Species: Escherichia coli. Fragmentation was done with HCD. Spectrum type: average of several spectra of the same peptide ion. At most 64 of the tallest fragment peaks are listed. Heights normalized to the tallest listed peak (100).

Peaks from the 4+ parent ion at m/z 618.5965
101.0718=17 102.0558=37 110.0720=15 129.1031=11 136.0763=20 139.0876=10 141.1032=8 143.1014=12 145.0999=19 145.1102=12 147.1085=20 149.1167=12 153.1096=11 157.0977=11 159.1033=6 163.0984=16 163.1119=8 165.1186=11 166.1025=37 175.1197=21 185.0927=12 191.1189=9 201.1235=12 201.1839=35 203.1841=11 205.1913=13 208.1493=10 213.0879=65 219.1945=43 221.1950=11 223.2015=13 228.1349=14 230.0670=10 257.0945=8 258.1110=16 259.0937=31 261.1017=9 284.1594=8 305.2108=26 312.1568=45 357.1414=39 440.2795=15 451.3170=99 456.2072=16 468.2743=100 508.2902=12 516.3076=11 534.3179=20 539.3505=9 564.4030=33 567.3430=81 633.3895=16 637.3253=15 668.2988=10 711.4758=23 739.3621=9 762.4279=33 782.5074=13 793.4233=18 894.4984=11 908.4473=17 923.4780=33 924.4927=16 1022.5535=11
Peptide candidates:
- [+304.2054]-YVPSGDVPDVVQEAFIK[+304.2054]	99%
Monoisotopic mass: 2470.3569 Da; Bond coverage: 8 of 16; Protein: ECF RNA polymerase sigma-E factor (rpoE, P0AGB6); Organism: Escherichia coli; Stretches of unproven order: P3-D6, P8-E13
Peak annotations:
b(1) 468.2743
y(1) 451.3170
b(2) 567.3430
internal DVP 312.1568
internal PSGD 357.1414
imm(E) 102.0558
y(2) 564.4030
b(6) 923.4780
tag ion 305.2108
y(3) 711.4758
imm(Y) 136.0763
imm(Q) 101.0718
internal PSGDV 456.2072
b(6) M+1 924.4927
a(1) 440.2795
y(4) 782.5074
b(7) 1022.5535
a(2) 539.3505
internal VPS 284.1594